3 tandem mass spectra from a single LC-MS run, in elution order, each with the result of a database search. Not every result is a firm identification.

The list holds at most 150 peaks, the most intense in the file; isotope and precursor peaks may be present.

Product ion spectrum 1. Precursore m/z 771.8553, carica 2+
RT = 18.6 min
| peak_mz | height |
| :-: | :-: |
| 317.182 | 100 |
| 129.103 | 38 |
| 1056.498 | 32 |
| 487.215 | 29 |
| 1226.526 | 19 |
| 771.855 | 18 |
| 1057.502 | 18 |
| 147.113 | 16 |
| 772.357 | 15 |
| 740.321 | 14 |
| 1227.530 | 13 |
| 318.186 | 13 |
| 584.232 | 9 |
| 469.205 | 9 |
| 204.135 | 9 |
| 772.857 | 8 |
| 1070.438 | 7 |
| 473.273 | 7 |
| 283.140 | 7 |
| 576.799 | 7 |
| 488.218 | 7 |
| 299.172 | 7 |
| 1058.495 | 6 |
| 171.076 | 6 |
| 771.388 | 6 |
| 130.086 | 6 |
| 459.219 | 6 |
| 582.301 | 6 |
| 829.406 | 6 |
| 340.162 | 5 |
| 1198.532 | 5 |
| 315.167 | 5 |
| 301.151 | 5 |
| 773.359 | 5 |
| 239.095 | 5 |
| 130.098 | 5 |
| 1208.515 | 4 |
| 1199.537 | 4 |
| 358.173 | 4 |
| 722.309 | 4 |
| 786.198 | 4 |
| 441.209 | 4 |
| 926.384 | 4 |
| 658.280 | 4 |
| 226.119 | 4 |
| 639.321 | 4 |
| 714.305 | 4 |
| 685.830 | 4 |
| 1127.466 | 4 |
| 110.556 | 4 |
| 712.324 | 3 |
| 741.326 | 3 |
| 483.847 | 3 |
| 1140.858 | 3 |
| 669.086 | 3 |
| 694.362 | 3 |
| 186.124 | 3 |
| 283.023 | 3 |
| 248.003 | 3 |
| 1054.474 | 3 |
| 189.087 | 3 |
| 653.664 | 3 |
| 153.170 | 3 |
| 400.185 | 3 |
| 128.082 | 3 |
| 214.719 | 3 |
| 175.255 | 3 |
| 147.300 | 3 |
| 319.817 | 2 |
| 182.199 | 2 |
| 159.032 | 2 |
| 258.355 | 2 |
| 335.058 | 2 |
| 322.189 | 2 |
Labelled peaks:
y1 +K: 147.113
y2 +G: 204.135
y3 +P(+15.99): 317.182
y5 +GV: 473.273
y9: 829.406
y12 +P(+15.99)GG: 1056.498
y15++ +KGE: 685.830
b3 +GDK: 301.151
b4 +G: 358.173
b5 +E: 487.215
b8 +P(+15.99)GG: 714.305
b12: 1070.438
b13 +G: 1127.466
b14 +V: 1226.526
y1-H2O: 129.103
y1-NH3: 130.086
y2-H2O: 186.124
y3-H2O: 299.172
b3-H2O: 283.140
b4-H2O: 340.162
b5-H2O: 469.205
b14-H2O: 1208.515
a5: 459.219
a14: 1198.532
precursor++: 771.855
P(+15.99)G internal: 171.076
KGE internal: 315.167
y3 isotope: 318.186
b5 isotope: 488.218
precursor++ isotope: 772.357
precursor++ 2nd isotope: 772.857
precursor++ 3rd isotope: 773.359
y12 isotope: 1057.502
a14 isotope: 1199.537
b14 isotope: 1227.530
Assignment: GDKGEP(+15.99)GGP(+15.99)GADGVP(+15.99)GK (moderate)

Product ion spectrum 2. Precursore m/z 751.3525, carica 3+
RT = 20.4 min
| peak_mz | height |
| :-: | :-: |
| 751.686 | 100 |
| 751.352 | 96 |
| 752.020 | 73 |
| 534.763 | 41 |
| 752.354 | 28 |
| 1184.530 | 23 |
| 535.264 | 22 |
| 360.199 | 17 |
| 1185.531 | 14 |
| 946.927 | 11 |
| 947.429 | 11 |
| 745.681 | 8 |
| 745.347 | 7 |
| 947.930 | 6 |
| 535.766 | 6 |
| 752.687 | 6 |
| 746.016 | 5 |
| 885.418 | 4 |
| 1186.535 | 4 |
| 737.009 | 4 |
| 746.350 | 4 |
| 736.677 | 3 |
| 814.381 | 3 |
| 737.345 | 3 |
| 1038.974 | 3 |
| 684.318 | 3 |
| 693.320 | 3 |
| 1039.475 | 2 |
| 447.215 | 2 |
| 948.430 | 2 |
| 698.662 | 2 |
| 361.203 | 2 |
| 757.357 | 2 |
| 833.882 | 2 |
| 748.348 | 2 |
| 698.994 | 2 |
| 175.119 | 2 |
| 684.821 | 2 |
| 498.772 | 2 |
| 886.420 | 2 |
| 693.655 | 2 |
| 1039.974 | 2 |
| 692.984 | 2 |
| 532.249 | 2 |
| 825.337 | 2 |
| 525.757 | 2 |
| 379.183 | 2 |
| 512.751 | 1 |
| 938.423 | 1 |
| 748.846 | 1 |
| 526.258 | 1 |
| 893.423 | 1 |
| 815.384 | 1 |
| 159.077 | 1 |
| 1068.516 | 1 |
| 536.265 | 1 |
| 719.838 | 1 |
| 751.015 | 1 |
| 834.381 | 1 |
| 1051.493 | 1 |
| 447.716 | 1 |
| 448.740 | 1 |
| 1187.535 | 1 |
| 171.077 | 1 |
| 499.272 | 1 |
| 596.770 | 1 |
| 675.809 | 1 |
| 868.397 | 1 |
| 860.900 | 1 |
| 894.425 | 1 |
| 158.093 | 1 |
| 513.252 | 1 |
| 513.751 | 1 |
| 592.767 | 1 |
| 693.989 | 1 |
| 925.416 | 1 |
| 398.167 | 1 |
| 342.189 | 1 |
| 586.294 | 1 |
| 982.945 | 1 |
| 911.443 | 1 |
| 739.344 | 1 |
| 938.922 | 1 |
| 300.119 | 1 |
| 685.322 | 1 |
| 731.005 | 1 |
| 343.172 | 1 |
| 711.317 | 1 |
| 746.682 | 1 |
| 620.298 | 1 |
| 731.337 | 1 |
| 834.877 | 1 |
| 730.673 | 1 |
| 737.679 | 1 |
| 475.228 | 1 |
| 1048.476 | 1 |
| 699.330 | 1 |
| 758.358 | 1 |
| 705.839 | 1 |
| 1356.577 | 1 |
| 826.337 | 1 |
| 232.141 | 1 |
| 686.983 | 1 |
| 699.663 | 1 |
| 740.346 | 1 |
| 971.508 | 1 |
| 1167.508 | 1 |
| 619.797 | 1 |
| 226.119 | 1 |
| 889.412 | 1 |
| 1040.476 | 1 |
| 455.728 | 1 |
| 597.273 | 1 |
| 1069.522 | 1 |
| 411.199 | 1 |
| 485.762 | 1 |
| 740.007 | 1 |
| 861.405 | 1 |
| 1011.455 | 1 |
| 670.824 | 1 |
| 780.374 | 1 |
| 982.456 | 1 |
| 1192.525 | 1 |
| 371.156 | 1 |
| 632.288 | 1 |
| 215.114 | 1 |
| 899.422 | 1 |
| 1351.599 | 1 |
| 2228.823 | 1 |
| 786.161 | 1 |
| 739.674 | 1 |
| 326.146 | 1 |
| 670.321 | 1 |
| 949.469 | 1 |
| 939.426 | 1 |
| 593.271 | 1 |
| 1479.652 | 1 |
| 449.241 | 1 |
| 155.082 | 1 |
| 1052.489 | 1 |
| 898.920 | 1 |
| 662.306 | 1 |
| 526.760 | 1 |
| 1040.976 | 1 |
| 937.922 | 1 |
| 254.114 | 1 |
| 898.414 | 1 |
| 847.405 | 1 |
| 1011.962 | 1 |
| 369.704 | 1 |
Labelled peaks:
y1 +R: 175.119
y2 +G: 232.141
y3 +Q: 360.199
y4 +D: 475.228
y5 +G: 532.249
y7 +PQ: 757.357
y7++: 379.183
y8 +G: 814.381
y9 +A: 885.418
y12 +P(+15.99)GE: 1184.530
y12++: 592.767
y14 +GD: 1356.577
y17++ +GPR: 833.882
y21+++: 698.662
b2 +GT: 159.077
b6: 586.294
b9++ +GPR: 448.740
b11 +GD: 1068.516
b11++: 534.763
b13++ +P(+15.99)G: 619.797
b14++ +E: 684.318
b15++ +A: 719.838
b16++ +G: 748.348
b18++ +PQ: 860.900
b19++ +G: 889.412
b20++ +D: 946.927
y1-NH3: 158.093
y2-NH3: 215.114
y3-H2O: 342.189
y3-NH3: 343.172
y7-H2O: 739.344
y9-NH3: 868.397
y12-NH3: 1167.508
y20-NH3++: 982.456
y21-NH3++: 1038.974
b3-H2O: 254.114
b11-NH3: 1051.493
b11-H2O++: 525.757
b14-NH3++: 675.809
b20-H2O++: 937.922
b20-NH3++: 938.423
precursor-H2O+++: 745.347
precursor+++: 751.352
GP internal: 155.082
P(+15.99)G internal: 171.077
PQ internal: 226.119
P(+15.99)GE internal: 300.119
P(+15.99)GEA internal: 371.156
PQGD internal: 398.167
y3 isotope: 361.203
b9++ isotope: 449.241
b11-H2O++ isotope: 526.258
b11-H2O++ 2nd isotope: 526.760
b11++ isotope: 535.264
b11++ 2nd isotope: 535.766
b11++ 3rd isotope: 536.265
y12++ isotope: 593.271
b13++ isotope: 620.298
b14++ isotope: 684.821
b14++ 2nd isotope: 685.322
y21+++ isotope: 698.994
y21+++ 2nd isotope: 699.330
y21+++ 3rd isotope: 699.663
y7-H2O isotope: 740.346
precursor-H2O+++ isotope: 745.681
precursor-H2O+++ 2nd isotope: 746.016
precursor-H2O+++ 3rd isotope: 746.350
b16++ isotope: 748.846
precursor+++ isotope: 751.686
precursor+++ 2nd isotope: 752.020
precursor+++ 3rd isotope: 752.354
y7 isotope: 758.358
y8 isotope: 815.384
y17++ isotope: 834.381
y17++ 2nd isotope: 834.877
b18++ isotope: 861.405
y9 isotope: 886.420
b20-NH3++ isotope: 938.922
b20-NH3++ 2nd isotope: 939.426
b20++ isotope: 947.429
b20++ 2nd isotope: 947.930
b20++ 3rd isotope: 948.430
y21-NH3++ isotope: 1039.475
y21-NH3++ 2nd isotope: 1039.974
y21-NH3++ 3rd isotope: 1040.476
b11-NH3 isotope: 1052.489
b11 isotope: 1069.522
y12 isotope: 1185.531
y12 2nd isotope: 1186.535
y12 3rd isotope: 1187.535
Assignment: GTP(+15.99)GTRGPRGDP(+15.99)GEAGPQGDQGR (moderate)

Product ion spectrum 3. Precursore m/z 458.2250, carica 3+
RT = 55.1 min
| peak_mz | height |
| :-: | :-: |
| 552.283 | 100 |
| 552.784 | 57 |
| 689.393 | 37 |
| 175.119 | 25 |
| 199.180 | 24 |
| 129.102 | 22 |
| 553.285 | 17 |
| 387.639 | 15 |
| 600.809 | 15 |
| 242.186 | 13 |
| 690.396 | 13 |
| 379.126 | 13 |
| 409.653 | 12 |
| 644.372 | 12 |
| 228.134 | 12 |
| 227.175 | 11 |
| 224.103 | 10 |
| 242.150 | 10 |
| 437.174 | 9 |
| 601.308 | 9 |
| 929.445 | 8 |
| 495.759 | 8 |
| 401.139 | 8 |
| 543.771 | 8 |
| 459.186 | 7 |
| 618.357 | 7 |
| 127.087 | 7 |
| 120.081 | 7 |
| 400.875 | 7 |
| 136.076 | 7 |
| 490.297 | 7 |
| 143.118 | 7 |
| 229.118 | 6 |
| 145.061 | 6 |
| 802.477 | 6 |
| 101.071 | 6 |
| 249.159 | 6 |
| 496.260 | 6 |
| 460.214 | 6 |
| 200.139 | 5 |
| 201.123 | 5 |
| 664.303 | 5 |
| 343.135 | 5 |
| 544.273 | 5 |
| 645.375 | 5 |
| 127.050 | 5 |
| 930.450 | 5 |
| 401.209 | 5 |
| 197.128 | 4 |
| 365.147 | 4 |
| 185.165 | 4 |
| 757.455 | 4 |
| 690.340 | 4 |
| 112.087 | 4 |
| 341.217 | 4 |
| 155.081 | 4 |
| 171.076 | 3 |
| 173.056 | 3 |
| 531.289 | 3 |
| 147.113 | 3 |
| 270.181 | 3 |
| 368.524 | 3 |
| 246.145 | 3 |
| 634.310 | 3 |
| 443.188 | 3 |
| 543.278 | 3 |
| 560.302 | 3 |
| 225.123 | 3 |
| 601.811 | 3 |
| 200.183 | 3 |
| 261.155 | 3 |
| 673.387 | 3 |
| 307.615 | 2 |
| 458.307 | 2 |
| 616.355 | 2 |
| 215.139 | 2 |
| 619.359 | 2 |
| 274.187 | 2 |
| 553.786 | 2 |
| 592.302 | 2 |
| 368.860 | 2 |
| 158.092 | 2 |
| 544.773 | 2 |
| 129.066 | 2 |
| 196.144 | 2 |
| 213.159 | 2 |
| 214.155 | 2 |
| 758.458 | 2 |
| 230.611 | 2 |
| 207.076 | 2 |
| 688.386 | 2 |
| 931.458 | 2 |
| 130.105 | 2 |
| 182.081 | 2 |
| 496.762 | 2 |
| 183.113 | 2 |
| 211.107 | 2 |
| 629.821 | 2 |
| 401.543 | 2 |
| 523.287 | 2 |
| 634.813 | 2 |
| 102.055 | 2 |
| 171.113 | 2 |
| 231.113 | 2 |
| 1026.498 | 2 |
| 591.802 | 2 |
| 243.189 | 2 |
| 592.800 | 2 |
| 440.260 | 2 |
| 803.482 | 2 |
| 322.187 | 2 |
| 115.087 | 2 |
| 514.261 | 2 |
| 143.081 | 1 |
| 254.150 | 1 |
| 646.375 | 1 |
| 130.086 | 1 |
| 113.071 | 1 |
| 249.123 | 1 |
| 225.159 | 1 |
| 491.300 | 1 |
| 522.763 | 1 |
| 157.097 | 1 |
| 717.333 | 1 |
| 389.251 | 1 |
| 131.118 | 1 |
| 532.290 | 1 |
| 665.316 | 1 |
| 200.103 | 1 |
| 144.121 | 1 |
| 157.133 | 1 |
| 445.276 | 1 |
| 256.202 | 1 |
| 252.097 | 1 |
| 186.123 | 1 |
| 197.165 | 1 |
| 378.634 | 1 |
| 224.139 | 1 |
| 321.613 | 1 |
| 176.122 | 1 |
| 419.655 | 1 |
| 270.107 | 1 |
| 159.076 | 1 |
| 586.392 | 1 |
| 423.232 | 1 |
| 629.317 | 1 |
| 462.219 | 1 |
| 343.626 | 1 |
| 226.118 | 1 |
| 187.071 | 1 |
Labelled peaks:
y1 +R: 175.119
y4 +P(+15.99)GD: 460.214
y4++: 230.611
y6 +GF: 664.303
y9++ +GLR: 495.759
y10++ +P(+15.99): 552.283
y10+++: 368.524
y11++ +P: 600.809
y11+++: 400.875
y12++ +G: 629.317
b2 +DG: 173.056
b3 +P: 270.107
b10: 1026.498
y1-NH3: 158.092
y4-NH3: 443.188
y10-H2O++: 543.278
y10-NH3++: 543.771
y11-H2O++: 591.802
y11-NH3++: 592.302
b3-H2O: 252.097
b4-H2O: 365.147
a2: 145.061
P(+15.99)GLR internal: 440.260
R-NH3 immonium: 112.087
F immonium: 120.081
y1 isotope: 176.122
y10+++ isotope: 368.860
y11+++ isotope: 401.209
y11+++ 2nd isotope: 401.543
y9++ isotope: 496.260
y9++ 2nd isotope: 496.762
y10-NH3++ isotope: 544.273
y10-NH3++ 2nd isotope: 544.773
y10++ isotope: 552.784
y10++ 2nd isotope: 553.285
y10++ 3rd isotope: 553.786
y11-NH3++ isotope: 592.800
y11++ isotope: 601.308
y11++ 2nd isotope: 601.811
y12++ isotope: 629.821
Assignment: DGPP(+15.99)GLRGFP(+15.99)GDR (strong)
Elemental formula: C58H89N19O20

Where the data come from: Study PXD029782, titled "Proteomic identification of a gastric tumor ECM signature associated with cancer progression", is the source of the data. Sample species: Homo sapiens. The study characterizes the extracellular matrix proteome of human gastric mucosa to find ECM remodeling linked to gastric cancer. Tissue from nine gastric adenocarcinoma patients (tumor, normal mucosa about 1 cm away and normal mucosa about 5 cm away) was decellularized and analysed by label-free quantitative proteomics. The sample: material: normal distant gastric mucosa ECM (decellularized); clinical group: gastric adenocarcinoma patient. Peptides were generated by digestion with trypsin. Instrument: Q Exactive; fragmentation: HCD.